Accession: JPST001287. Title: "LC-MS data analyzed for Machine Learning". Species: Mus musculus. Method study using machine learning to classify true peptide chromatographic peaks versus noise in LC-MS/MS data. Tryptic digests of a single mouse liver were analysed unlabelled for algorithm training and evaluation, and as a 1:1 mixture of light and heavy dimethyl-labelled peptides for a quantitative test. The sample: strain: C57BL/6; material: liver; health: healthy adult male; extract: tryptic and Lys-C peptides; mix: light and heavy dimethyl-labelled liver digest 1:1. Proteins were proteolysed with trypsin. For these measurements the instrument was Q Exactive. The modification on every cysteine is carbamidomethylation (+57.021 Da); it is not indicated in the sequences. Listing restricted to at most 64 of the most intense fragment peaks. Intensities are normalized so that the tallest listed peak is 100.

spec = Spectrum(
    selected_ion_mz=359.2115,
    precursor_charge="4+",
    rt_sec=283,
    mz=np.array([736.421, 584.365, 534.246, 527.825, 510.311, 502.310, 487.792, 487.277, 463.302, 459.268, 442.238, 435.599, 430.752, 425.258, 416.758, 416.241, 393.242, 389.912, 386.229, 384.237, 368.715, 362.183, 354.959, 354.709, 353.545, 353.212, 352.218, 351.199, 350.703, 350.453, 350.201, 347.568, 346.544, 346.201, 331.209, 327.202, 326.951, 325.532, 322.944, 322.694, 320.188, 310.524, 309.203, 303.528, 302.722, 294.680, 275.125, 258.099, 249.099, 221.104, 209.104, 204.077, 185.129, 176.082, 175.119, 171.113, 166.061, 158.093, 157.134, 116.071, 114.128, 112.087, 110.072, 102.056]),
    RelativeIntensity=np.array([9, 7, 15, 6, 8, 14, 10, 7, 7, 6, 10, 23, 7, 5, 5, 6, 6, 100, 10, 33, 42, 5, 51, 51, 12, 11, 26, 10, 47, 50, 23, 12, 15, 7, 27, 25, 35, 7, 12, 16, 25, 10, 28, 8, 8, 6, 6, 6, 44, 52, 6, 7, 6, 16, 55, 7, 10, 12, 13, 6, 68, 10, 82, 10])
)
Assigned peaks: 102.056 [a1] | 110.072 [imm H] | 112.087 [imm R-NH3] | 158.093 [y1-NH3] | 175.119 [y1] | 249.099 [b2-H2O] | 309.203 [y8³⁺] | 326.951 [y11⁴⁺] | 327.202 [y11⁴⁺ M+1] | 331.209 [y3] | 352.218 [y9³⁺] | 354.709 [parent-H2O⁴⁺] | 354.959 [parent-NH3⁴⁺] | 362.183 [b3-H2O] | 389.912 [y10³⁺] | 430.752 [b7-H2O²⁺] | 435.599 [y11³⁺] | 442.238 [y4-NH3] | 459.268 [y4] | 463.302 [y8²⁺] | 527.825 [y9²⁺] | 584.365 [y10²⁺]
Match: EHLEK(+28.03)K(+28.03)GPQGVR - high
Modified residues: dimethylation on K5 and dimethylation on K6 | Elemental formula: C63H108N20O18 | Monoisotopic mass: 1432.8150 Da | Matched intensity: 49% | Bond coverage: 7 of 11 | Protein: Keratin, type I cytoskeletal 18 (Krt18, P05784) | Protein's organism: Mus musculus | Stretches of unproven order: K5-P8, G10-V11